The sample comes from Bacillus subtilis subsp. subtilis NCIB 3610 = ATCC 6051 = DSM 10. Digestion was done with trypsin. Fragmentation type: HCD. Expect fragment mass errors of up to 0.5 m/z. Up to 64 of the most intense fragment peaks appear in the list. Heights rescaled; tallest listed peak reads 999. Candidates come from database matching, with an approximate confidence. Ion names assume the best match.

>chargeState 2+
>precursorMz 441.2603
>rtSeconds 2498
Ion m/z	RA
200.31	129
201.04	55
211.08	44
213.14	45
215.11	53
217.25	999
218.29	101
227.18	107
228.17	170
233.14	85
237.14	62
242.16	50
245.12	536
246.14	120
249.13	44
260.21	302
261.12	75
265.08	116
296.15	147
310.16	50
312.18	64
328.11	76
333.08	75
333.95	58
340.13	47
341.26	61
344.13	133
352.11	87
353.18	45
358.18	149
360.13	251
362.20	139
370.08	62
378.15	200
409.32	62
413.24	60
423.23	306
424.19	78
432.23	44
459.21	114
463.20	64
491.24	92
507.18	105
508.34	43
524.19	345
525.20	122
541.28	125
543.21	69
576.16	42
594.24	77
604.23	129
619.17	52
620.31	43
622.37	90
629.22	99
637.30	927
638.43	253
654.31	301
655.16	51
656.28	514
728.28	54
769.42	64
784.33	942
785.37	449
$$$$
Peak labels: 260.21 = y2 +LK; 423.23 = y3 +Y; 524.19 = y4 +T; 637.30 = y5 +L; 784.33 = y6 +F; 245.12 = b2 +PF; 358.18 = b3 +L; 459.21 = b4 +T; 622.37 = b5 +Y; 242.16 = y2-H2O; 227.18 = b2-H2O; 340.13 = b3-H2O; 604.23 = b5-H2O; 594.24 = a5; 432.23 = parent-H2O²⁺; 424.19 = y3 iso1; 525.20 = y4 iso1; 638.43 = y5 iso1; 785.37 = y6 iso1
Candidates, best first: {"PFLTYLK": "99%"}
Chemical formula: C45H68N8O10; Calculated monoisotopic mass: 880.5058 Da; Bonds covered: 5 of 6; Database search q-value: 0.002; Source protein: Uncharacterized membrane protein YvbJ (yvbJ, O32247); Residues: 120-126